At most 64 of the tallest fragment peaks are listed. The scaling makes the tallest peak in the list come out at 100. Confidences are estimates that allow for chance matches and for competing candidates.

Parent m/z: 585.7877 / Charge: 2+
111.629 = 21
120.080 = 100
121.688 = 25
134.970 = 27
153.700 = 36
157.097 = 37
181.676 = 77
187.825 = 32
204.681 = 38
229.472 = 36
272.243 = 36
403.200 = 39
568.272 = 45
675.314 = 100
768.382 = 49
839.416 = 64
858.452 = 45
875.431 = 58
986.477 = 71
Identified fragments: y4 568.272, y6 +SL 768.382, y7 +A 839.416, y8 +F 986.477, b4 403.200, a2 157.097, imm. F 120.080
Top hit: SPFASLEEYK
Certainty: 0.90
Mods: none
Precursor mass error: +0.3 ppm
Intensity explained: 43%
Cleavages seen: 4 of 9
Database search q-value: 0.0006
Observed mass: 1169.561 Da

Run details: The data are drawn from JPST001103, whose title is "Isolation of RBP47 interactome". Derived from Arabidopsis thaliana. Sample details: material: leaf; extract: anti-GFP immunoprecipitate, on-bead tryptic digest. Digestion enzyme: trypsin. Spectrometer: LTQ Orbitrap.